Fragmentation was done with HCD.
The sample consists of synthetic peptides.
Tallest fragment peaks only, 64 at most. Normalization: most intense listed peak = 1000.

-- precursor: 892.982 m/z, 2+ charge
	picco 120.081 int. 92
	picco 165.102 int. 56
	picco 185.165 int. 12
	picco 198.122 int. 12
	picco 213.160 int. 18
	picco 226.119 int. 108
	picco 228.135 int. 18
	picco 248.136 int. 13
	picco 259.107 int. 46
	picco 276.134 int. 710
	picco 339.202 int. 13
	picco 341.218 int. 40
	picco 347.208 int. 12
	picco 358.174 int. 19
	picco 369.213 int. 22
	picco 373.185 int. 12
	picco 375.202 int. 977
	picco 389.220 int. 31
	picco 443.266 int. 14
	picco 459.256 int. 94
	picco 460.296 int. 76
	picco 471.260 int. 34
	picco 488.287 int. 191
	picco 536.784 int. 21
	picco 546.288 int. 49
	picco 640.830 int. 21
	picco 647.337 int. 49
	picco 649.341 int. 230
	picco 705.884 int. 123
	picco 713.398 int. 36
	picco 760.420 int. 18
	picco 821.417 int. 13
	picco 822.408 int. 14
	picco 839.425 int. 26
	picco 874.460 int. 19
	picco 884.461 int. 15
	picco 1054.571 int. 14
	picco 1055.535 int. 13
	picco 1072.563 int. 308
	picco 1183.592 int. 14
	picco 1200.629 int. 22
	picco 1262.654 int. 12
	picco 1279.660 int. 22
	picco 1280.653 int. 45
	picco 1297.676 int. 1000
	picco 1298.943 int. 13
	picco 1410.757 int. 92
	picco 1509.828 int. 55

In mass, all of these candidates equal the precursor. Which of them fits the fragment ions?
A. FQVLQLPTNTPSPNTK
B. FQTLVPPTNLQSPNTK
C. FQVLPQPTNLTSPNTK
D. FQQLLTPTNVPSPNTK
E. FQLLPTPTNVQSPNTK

Candidate C.

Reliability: confident, 99%
Ion assignments: y4 = 459.256 | y5 = 546.288 | y6 = 647.337 | y7 = 760.420 | y8 = 874.460 | y10 = 1072.563 | y10++ = 536.784 | y11 = 1200.629 | y12 = 1297.676 | y12++ = 649.341 | y13 = 1410.757 | y13++ = 705.884 | y14 = 1509.828 | b2 = 276.134 | b3 = 375.202 | b4 = 488.287 | b6 = 713.398 | y10-NH3 = 1055.535 | y11-NH3 = 1183.592 | y12-H2O = 1279.660 | y12-NH3 = 1280.653 | y12-NH3++ = 640.830 | b2-NH3 = 259.107 | b3-NH3 = 358.174 | b4-NH3 = 471.260 | a2 = 248.136 | a3 = 347.208 | parent-NH3++ = 884.461 | internal VL-CO = 185.165 | internal PQ-CO = 198.122 | internal VL = 213.160 | internal PQ = 226.119 | internal QV = 228.135 | internal LPQ = 339.202 | internal QVL = 341.218 | imm. F = 120.081